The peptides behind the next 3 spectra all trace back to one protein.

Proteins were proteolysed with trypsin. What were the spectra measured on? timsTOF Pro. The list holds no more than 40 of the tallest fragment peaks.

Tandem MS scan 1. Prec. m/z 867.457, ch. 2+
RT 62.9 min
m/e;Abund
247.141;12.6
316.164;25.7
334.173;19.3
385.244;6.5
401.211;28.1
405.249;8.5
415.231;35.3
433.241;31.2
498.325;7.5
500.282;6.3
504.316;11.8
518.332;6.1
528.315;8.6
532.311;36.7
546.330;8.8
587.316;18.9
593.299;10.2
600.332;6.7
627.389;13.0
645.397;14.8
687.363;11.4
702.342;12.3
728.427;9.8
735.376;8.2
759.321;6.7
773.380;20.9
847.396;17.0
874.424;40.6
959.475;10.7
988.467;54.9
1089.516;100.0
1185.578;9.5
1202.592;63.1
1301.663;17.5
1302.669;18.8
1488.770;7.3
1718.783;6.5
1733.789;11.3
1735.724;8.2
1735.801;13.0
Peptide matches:
  VFSVVITNTADSVPER: 99%
Peak identities:
401.211  y3 +PER
500.282  y4 +V
587.316  y5 +S
702.342  y6 +D
773.380  y7 +A
874.424  y8 +T
988.467  y9 +N
1089.516  y10 +T
1202.592  y11 +I
1301.663  y12 +V
247.141  b2 +VF
334.173  b3 +S
433.241  b4 +V
532.311  b5 +V
645.397  b6 +I
1185.578  y11-NH3
593.299  y11-NH3++
735.376  y14-H2O++
316.164  b3-H2O
415.231  b4-H2O
627.389  b6-H2O
728.427  b7-H2O
405.249  a4
504.316  a5
1302.669  y12 isotope

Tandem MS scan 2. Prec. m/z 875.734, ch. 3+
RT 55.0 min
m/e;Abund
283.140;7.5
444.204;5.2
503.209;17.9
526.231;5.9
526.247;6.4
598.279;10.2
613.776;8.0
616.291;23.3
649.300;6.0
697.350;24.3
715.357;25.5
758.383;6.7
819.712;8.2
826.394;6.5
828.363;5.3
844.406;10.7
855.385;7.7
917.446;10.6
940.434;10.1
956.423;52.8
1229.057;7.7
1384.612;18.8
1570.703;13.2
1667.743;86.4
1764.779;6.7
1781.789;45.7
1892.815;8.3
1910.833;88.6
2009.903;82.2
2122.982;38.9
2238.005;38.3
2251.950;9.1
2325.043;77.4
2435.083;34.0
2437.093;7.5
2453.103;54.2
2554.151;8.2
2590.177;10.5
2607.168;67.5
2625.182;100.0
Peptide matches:
  ATQSDLVENPWSADGHASNAIDGNR: 99%
Peak identities:
917.446  y9
613.776  y12++ +DGH
649.300  y13++ +A
1384.612  y14 +S
1570.703  y15 +W
1667.743  y16 +P
1781.789  y17 +N
1910.833  y18 +E
2009.903  y19 +V
2122.982  y20 +L
2238.005  y21 +D
2325.043  y22 +S
2453.103  y23 +Q
2554.151  y24 +T
503.209  b5
616.291  b6 +L
715.357  b7 +V
844.406  b8 +E
1764.779  y17-NH3
1892.815  y18-H2O
2435.083  y23-H2O
283.140  b3-H2O
598.279  b6-H2O
697.350  b7-H2O
826.394  b8-H2O
940.434  b9-H2O
2625.182  precursor

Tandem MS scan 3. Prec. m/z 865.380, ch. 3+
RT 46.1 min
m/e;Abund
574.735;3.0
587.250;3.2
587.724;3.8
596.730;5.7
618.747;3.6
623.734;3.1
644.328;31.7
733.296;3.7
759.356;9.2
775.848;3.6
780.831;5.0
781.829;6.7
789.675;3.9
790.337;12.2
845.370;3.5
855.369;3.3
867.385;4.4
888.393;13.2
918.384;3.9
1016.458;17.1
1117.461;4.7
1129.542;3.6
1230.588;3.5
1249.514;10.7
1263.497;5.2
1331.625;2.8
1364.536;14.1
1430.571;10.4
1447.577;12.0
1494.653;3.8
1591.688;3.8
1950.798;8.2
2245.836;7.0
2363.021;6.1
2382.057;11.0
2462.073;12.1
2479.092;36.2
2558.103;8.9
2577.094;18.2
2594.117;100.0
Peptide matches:
  DPHYHHGSC(+57.02)TATTLQEDPWWR: 99%
Peak identities:
644.328  y4
759.356  y5 +D
888.393  y6 +E
1016.458  y7 +Q
1129.542  y8 +L
1230.588  y9 +T
1331.625  y10 +T
2382.057  y19
2479.092  y20 +P
596.730  b10++
1263.497  b11 +A
1364.536  b12 +T
733.296  b13++ +T
918.384  b16++ +LQE
1950.798  b17 +D
1117.461  b19++ +PW
867.385  y14-NH3++
2462.073  y20-NH3
587.724  b10-H2O++
1447.577  b13-H2O
780.831  b14-H2O++
2594.117  precursor

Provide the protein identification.
Fucolectin-3-like (LOC113115883, A0A6P6R356, Carassius auratus).

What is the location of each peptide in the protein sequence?
ATQSDLVENPWSADGHASNAIDGNR (34-58), DPHYHHGSCTATTLQEDPWWR (59-79), VFSVVITNTADSVPER (233-248).

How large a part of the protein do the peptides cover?
62 of the 318 residues, or 19%.